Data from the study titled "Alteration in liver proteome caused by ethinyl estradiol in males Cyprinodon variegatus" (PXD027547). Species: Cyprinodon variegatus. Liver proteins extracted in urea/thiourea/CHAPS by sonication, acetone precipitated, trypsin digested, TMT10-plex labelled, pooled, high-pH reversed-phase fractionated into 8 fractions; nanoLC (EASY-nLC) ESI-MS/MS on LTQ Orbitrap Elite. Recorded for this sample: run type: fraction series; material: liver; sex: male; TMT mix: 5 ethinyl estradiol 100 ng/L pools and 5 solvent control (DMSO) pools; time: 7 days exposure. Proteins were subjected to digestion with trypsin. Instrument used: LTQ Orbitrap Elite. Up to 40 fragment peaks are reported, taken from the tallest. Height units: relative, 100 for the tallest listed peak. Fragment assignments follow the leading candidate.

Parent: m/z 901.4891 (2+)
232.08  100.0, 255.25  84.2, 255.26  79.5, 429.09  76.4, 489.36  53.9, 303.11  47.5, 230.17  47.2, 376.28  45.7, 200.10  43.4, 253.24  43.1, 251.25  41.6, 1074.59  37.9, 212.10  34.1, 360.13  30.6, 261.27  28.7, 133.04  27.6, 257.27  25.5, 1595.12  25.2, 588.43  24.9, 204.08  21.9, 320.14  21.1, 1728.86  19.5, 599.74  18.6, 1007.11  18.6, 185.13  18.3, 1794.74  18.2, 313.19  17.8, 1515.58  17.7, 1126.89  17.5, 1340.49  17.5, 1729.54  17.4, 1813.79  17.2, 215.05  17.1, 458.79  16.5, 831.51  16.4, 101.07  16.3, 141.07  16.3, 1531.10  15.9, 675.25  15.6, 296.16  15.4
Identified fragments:
376.28: y1+
489.36: y2+
588.43: y3+
831.51: y5+
1074.59: y8+
232.08: b2+
303.11: b3+
204.08: a2+
313.19: internal-AQL
360.13: internal-C(cam)AQ
101.07: Imm-Q
133.04: Imm-C(cam)
230.17: intact tag
Proposed peptide: AC(cam)AQLALGADNEVLK(tmt) (confident)
Molecular formula: C74[13C]4H133N20[15N]O25S
Monoisotopic mass: 1800.9607 Da
Error: +1.6 ppm
From protein: Aspartate aminotransferase (A0A3Q2FD41)